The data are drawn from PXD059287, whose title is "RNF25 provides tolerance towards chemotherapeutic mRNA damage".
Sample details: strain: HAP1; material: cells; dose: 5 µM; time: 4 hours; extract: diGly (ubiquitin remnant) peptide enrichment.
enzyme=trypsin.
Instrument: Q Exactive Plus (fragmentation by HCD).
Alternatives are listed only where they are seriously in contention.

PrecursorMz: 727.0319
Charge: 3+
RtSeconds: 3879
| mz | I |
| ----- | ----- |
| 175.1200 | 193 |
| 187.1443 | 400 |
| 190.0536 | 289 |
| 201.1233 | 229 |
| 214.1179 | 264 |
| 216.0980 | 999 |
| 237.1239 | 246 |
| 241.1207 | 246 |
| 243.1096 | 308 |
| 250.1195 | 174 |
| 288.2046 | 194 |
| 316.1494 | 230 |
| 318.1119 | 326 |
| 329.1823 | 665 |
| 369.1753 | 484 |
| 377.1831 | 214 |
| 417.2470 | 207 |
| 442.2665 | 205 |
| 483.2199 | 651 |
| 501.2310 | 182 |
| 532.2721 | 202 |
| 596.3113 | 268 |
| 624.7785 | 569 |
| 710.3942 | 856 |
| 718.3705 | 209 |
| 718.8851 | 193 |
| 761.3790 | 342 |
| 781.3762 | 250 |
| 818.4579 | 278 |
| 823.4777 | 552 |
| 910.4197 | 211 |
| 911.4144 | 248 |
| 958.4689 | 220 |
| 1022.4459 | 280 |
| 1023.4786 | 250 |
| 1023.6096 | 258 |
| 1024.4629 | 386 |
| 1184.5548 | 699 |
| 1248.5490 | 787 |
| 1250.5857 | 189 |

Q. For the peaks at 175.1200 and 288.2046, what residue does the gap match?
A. The gap equals 113.0846 and corresponds to leucine or isoleucine (L/I), which has a residue mass of 113.0841.

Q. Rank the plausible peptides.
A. TNLIVNYLPQ(deam)NM(ox)TQDELR
Match probability: 85%
Next best: TNLIVNYLPQN(deam)M(ox)TQDELR, probability 15%

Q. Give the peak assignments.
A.
y1	175.1200
b2	216.0980
y2	288.2046
b3	329.1823
int VNY	377.1831
y3	417.2470
b4	442.2665
y4	532.2721
y10(2+)	624.7785
y6	761.3790
y8	1022.4459
y10-CH4SO	1184.5548
y10	1248.5490

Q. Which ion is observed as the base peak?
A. The annotation at m/z 216.0980 is b2, which stands for the first 2 residues (TN), charge 1+.

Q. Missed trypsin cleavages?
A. Missed cleavages: none.

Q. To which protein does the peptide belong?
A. ELAV-like protein 1 (ELAVL1, Q15717), residues 20 to 37.